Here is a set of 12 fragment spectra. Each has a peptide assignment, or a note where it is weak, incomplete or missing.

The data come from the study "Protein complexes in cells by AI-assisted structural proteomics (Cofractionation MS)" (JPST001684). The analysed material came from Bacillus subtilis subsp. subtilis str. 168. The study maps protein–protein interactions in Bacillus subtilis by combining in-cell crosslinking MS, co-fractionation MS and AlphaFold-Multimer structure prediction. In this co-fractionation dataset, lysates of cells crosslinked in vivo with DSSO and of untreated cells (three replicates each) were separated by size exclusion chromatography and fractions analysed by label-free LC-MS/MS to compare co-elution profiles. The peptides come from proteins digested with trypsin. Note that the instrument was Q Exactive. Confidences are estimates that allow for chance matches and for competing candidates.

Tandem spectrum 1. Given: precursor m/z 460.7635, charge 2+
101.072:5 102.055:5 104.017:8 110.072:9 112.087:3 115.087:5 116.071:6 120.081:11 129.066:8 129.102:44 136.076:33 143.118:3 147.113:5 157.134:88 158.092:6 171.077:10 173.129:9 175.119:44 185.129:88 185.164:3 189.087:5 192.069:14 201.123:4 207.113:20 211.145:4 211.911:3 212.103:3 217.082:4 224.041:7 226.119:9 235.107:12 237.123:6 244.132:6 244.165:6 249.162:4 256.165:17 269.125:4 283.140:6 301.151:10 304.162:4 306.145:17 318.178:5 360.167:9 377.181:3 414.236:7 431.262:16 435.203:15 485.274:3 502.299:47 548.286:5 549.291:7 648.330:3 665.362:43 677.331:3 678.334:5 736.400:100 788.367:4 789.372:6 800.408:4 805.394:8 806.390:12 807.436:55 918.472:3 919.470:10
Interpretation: LAAYALE(+14.02)R
Reliability: 90%
Share of listed intensity explained: 67%
Identified fragments:
mz,ion
175.119,y1 +R
318.178,y2 +E(+14.02)
431.262,y3 +L
502.299,y4 +A
665.362,y5 +Y
736.400,y6 +A
807.436,y7 +A
185.129,b2 +LA
256.165,b3 +A
158.092,y1-NH3
301.151,y2-NH3
414.236,y3-NH3
485.274,y4-NH3
648.330,y5-NH3
157.134,a2
207.113,int(AY-CO)
235.107,int(AY)
306.145,int(AAY)
377.181,int(AAYA)
112.087,imm(R-NH3)
136.076,imm(Y)

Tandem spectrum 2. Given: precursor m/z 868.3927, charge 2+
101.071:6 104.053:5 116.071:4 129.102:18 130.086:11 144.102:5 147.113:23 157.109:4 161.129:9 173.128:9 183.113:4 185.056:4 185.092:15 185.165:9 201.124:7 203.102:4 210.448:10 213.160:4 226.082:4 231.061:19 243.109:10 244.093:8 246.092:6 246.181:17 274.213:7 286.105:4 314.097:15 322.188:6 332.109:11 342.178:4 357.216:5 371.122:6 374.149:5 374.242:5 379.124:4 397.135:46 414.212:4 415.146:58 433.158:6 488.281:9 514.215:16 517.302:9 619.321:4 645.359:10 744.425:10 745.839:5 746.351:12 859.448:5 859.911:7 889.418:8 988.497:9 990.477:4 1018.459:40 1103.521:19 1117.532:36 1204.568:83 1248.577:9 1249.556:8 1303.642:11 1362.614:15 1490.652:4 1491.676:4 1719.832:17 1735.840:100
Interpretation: DDTTVTDEDVQNE(+14.02)LK
Reliability: 50%
Identified fragments:
mz,ion
147.113,y1 +K
517.302,y4 +NE(+14.02)L
645.359,y5 +Q
744.425,y6 +V
859.448,y7 +D
988.497,y8 +E
1103.521,y9 +D
1204.568,y10 +T
1303.642,y11 +V
231.061,b2 +DD
332.109,b3 +T
433.158,b4 +T
129.102,y1-H2O
130.086,y1-NH3
314.097,b3-H2O
415.146,b4-H2O
514.215,b5-H2O
342.178,int(VQN)
101.071,imm(Q)

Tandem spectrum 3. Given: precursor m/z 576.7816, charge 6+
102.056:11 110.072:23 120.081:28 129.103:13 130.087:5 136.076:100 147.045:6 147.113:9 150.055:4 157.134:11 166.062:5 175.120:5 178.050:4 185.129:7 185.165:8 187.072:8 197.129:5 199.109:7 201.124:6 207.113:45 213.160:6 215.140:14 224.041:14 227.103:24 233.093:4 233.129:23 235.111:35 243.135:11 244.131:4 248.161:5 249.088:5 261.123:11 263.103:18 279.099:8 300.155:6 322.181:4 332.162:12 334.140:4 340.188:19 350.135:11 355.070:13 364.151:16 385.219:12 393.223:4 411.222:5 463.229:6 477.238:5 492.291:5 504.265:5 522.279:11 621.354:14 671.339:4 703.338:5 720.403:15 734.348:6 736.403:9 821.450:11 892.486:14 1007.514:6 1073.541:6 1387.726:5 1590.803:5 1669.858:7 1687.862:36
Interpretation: AYELPELPYAYDALEPHIDKETM(+15.99)NIHHTK picked at isotope +1
Reliability: 55%
Competing matches: AYELPELPYAYDALEPHIDKETM(+15.99)N(+0.98)IHHTK, probability 20%; AYELPELP(+15.99)YAYDALEPHIDKETMNIHHTK picked at isotope +1, probability 10%
Identified fragments (top candidate):
mz,ion
147.113,y1 +K
248.161,y2 +T
385.219,y3 +H
522.279,y4 +H
235.111,b2 +AY
364.151,b3 +E
477.238,b4 +L
703.338,b6 +PE
129.103,y1-H2O
130.087,y1-NH3
504.265,y4-H2O
207.113,a2
300.155,int(DAL)
332.162,int(PYA)
340.188,int(ELP)
350.135,int(AYD)
411.222,int(ALEP)
463.229,int(PHID)
671.339,int(PELPYA)
102.056,imm(E)
110.072,imm(H)
136.076,imm(Y)

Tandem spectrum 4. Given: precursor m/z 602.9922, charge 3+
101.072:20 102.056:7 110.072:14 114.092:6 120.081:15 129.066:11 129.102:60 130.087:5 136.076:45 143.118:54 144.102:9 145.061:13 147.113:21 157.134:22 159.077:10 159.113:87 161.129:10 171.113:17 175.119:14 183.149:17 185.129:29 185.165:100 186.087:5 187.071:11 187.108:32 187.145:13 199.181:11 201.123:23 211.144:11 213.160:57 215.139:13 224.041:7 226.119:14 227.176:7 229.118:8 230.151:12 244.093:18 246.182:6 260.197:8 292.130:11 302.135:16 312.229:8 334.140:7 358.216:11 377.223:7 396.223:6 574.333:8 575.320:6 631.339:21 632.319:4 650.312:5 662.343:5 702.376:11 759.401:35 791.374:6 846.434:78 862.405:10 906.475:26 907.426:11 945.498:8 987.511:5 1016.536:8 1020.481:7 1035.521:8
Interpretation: VIVSTYQAVSGAGNE(+14.02)AVK
Reliability: 85%
Share of listed intensity explained: 61%
Identified fragments:
mz,ion
147.113,y1 +K
246.182,y2 +V
159.113,y3(2+) +A
631.339,y6 +GNE(+14.02)
702.376,y7 +A
759.401,y8 +G
846.434,y9 +S
945.498,y10 +V
1016.536,y11 +A
213.160,b2 +VI
312.229,b3 +V
129.102,y1-H2O
130.087,y1-NH3
185.165,a2
129.066,int(GA)
143.118,int(AV-CO)
145.061,int(SG)
171.113,int(AV)
186.087,int(GAG)
187.108,int(VS)
292.130,int(YQ)
101.072,imm(Q)
136.076,imm(Y)

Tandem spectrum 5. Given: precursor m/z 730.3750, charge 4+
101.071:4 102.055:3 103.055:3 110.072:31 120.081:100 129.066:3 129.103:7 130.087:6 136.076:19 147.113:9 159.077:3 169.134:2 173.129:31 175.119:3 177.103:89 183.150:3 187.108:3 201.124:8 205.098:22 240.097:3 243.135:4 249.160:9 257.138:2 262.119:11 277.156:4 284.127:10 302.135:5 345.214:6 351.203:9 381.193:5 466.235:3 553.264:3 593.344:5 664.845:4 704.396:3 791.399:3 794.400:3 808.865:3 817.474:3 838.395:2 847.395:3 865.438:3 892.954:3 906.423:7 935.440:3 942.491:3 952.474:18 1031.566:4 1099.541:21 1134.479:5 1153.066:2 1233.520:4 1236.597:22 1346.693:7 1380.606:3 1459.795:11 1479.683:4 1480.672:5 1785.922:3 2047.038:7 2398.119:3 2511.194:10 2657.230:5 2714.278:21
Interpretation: SIDSVIEQYVSVVRPM(+15.99)HNQFVEPTK
Reliability: 40%
Identified fragments:
mz,ion
147.113,y1 +K
345.214,y3 +PT
1099.541,y9
892.954,y15(2+)
942.491,y16(2+) +V
2047.038,y17 +Y
201.124,b2 +SI
129.103,y1-H2O
130.087,y1-NH3
791.399,y13-NH3(2+)
173.129,a2
302.135,int(DSV)
101.071,imm(Q)
102.055,imm(E)
110.072,imm(H)
120.081,imm(F)
136.076,imm(Y)

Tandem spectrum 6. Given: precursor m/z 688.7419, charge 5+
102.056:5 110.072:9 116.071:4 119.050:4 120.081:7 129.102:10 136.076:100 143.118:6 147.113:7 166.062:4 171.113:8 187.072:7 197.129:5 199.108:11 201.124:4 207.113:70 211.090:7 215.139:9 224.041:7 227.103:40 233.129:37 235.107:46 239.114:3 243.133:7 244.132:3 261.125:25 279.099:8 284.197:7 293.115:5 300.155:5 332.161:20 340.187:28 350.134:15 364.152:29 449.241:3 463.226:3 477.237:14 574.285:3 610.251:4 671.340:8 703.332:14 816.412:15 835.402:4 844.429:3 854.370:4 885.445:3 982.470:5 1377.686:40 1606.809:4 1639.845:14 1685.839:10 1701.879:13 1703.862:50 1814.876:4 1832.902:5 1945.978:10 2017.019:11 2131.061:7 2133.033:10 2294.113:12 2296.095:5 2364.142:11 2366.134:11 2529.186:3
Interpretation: AYELPELPYAYDALEPHIDKE(+14.02)TMTIHHTK
Reliability: 15%
Competing matches: AYELPELPYAYDALEPHID(+14.02)KETMTIHHTK, probability 5%; AYELPELPYAYDALE(+14.02)PHIDKETMTIHHTK, probability 5%
Identified fragments (top candidate):
mz,ion
147.113,y1 +K
1701.879,y14
2364.142,y20
235.107,b2 +AY
364.152,b3 +E
477.237,b4 +L
574.285,b5 +P
703.332,b6 +E
816.412,b7 +L
129.102,y1-H2O
116.071,y2-NH3(2+)
207.113,a2
449.241,a4
300.155,int(DAL)
332.161,int(PYA)
340.187,int(ELP)
350.134,int(AYD)
610.251,int(PYAYD)
671.340,int(PELPYA)
102.056,imm(E)
110.072,imm(H)
136.076,imm(Y)

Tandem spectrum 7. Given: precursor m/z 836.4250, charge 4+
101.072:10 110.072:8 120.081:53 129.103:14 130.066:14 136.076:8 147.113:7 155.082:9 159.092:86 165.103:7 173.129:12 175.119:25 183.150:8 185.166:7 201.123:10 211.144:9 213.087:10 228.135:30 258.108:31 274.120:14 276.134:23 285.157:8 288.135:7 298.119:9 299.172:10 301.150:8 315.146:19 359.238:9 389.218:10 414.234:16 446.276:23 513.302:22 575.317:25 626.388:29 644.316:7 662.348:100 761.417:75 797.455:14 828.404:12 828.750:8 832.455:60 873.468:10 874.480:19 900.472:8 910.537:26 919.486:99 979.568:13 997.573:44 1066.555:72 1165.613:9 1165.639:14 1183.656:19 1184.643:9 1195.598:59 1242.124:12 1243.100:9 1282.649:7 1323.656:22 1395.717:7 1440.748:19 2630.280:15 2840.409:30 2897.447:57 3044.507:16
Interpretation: none found

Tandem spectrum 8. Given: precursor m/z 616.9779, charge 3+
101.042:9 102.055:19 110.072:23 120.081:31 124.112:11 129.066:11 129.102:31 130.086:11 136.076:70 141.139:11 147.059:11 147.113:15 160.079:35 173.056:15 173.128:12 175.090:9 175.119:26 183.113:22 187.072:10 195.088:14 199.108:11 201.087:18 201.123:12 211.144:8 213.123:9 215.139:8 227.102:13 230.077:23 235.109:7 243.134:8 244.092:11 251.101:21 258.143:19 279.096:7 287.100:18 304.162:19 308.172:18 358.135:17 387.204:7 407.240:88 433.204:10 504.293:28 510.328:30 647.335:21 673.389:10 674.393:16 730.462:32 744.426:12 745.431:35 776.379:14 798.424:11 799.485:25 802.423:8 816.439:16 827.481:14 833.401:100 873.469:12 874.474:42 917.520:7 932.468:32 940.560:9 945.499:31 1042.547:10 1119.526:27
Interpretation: FMC[+71.0371]LVAAPEGVE[+14.0157]ELQK
Reliability: 15%
Competing matches: FMC[+71.0371]LVAAPEGVEE[+14.0157]LQK, probability 15%; FMC[+71.0371]LVAAPE[+14.0157]GVEELQK, probability 5%
Identified fragments (top candidate):
mz,ion
147.113,y1 +K
816.439,y7
945.499,y8 +E
1042.547,y9 +P
129.102,y1-H2O
130.086,y1-NH3
258.143,y2-NH3
798.424,y7-H2O
102.055,imm(E)
120.081,imm(F)

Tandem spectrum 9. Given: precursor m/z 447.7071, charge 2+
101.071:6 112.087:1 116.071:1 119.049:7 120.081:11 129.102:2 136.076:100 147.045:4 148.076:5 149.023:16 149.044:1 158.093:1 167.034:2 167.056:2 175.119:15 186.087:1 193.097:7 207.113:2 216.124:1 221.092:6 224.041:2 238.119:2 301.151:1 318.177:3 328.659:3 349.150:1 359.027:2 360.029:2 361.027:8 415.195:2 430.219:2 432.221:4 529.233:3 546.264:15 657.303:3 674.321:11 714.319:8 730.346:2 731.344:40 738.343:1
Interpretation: YGQNNE(+14.02)R
Reliability: 90%
Share of listed intensity explained: 74%
Identified fragments:
mz,ion
175.119,y1 +R
318.177,y2 +E(+14.02)
432.221,y3 +N
546.264,y4 +N
674.321,y5 +Q
731.344,y6 +G
221.092,b2 +YG
349.150,b3 +Q
158.093,y1-NH3
301.151,y2-NH3
415.195,y3-NH3
529.233,y4-NH3
328.659,y5-H2O(2+)
714.319,y6-NH3
193.097,a2
186.087,int(GQ)
101.071,imm(Q)
112.087,imm(R-NH3)
136.076,imm(Y)

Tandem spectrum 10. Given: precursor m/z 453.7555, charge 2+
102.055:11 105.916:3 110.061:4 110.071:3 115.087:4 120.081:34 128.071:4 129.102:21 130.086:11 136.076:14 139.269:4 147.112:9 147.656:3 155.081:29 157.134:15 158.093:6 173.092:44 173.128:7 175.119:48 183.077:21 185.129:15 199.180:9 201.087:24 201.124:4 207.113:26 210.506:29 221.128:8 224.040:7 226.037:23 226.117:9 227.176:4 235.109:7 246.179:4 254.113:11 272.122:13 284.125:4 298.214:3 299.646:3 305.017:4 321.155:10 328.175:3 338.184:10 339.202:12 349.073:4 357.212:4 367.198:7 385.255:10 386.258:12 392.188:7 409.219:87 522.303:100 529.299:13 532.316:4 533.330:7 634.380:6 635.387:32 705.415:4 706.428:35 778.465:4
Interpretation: EAALIAYR
Reliability: 95%
Share of listed intensity explained: 64%
Identified fragments:
mz,ion
175.119,y1 +R
338.184,y2 +Y
409.219,y3 +A
522.303,y4 +I
635.387,y5 +L
706.428,y6 +A
201.087,b2 +EA
272.122,b3 +A
158.093,y1-NH3
321.155,y2-NH3
392.188,y3-NH3
183.077,b2-H2O
254.113,b3-H2O
367.198,b4-H2O
102.055,a1
173.092,a2
157.134,int(AL-CO)
185.129,int(AL)
199.180,int(LI-CO)
207.113,int(AY-CO)
227.176,int(LI)
235.109,int(AY)
298.214,int(ALI)
136.076,imm(Y)

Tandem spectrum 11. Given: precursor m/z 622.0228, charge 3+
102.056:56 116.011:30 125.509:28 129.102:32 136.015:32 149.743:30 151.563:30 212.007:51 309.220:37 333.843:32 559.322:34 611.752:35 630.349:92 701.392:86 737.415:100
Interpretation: KPDSLPVLAELAAQE(+14.02)IR
Reliability: 35%
Identified fragments:
mz,ion
559.322,y4
630.349,y5 +A
701.392,y6 +A
737.415,b7
102.056,imm(E)

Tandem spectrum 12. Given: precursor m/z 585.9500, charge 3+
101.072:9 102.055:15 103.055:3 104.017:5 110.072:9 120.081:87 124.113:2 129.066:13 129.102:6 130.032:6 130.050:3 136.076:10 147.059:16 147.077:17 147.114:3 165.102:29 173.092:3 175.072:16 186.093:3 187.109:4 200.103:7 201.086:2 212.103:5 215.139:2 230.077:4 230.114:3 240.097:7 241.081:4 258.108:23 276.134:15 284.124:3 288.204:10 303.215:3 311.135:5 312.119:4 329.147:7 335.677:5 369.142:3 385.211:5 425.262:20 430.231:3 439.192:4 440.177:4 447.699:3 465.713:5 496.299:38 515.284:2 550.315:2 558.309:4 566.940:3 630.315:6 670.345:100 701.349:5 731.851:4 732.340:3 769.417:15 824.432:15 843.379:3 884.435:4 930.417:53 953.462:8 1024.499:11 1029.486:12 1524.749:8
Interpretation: no reliable match